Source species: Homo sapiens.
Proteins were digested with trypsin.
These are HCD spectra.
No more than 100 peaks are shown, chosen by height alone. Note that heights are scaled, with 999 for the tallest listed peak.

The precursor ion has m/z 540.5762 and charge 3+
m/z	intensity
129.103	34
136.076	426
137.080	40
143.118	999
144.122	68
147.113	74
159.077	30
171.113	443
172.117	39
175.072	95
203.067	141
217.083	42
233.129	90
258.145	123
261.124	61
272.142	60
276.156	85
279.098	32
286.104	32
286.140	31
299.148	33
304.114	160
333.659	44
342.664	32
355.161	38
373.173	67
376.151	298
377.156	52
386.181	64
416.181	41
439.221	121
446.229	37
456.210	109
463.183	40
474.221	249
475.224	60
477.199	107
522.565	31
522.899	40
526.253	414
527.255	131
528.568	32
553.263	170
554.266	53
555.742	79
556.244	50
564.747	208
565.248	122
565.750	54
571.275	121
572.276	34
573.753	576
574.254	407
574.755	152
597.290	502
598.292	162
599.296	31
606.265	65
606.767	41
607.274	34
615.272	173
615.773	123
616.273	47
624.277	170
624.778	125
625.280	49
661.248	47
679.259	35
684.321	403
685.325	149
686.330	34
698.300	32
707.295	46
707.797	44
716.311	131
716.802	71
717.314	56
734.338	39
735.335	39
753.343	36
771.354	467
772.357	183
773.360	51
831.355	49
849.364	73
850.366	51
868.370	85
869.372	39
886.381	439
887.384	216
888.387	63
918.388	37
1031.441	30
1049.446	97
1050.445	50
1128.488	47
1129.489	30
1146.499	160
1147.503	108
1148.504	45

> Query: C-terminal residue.
K (lysine).

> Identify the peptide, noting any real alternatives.
  GLSDTPYDSSASYEK (99%)

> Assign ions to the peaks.
y1 = 147.113, y2 = 276.156, y3 = 439.221, y4 = 526.253, y5 = 597.290, y5^2+ = 299.148, y6 = 684.321, y6^2+ = 342.664, y7 = 771.354, y7^2+ = 386.181, y8 = 886.381, y9 = 1049.446, y10 = 1146.499, y10^2+ = 573.753, y11^2+ = 624.277, b2 = 171.113, b3 = 258.145, b4 = 373.173, b5 = 474.221, b6 = 571.275, b7 = 734.338, b8 = 849.364, y1-18 = 129.103, y6-18^2+ = 333.659, y7-18 = 753.343, y8-18 = 868.370, y9-18 = 1031.441, y10-18 = 1128.488, y10-18^2+ = 564.747, y11-18^2+ = 615.272, b4-18 = 355.161, b5-18 = 456.210, b6-18 = 553.263, b8-18 = 831.355, b9-18 = 918.388, a2 = 143.118, a5 = 446.229, internal SA = 159.077, internal SS = 175.072, internal SD = 203.067, internal DT = 217.083, internal PY-28 = 233.129, internal PY = 261.124, internal YD = 279.098, internal SDT-18 = 286.104, internal SDT = 304.114, internal PYD = 376.151, internal PYDS = 463.183, internal DTPY = 477.199, imm(Y) = 136.076, imm(Y) 13C = 137.080, a2 13C = 144.122, b2 13C = 172.117, internal PYD 13C = 377.156, b5 13C = 475.224, y4 13C = 527.255, b6-18 13C = 554.266, y10-18^2+ 13C = 565.248, y10-18^2+ 13C2 = 565.750, b6 13C = 572.276, y10^2+ 13C = 574.254, y10^2+ 13C2 = 574.755, y5 13C = 598.292, y5 13C2 = 599.296, y11-18^2+ 13C = 615.773, y11-18^2+ 13C2 = 616.273, y11^2+ 13C = 624.778, y11^2+ 13C2 = 625.280, y6 13C = 685.325, y6 13C2 = 686.330, y7 13C = 772.357, y7 13C2 = 773.360, b8 13C = 850.366, y8-18 13C = 869.372, y8 13C = 887.384, y8 13C2 = 888.387, y9 13C = 1050.445, y10-18 13C = 1129.489, y10 13C = 1147.503, y10 13C2 = 1148.504

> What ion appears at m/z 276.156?
Ion y2 is the peak at m/z 276.156: the last 2 residues (EK), charge 1+.

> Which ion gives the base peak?
What appears at m/z 143.118 is a2, namely the first 2 residues (GL), charge 1+, minus CO.

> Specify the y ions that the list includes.
y1, y2, y3, y4, y5, y6, y7, y8, y9, y10 and y11.

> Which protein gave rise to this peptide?
DNA-binding protein Ikaros (IKZF1, Q13422), residues 287 to 301.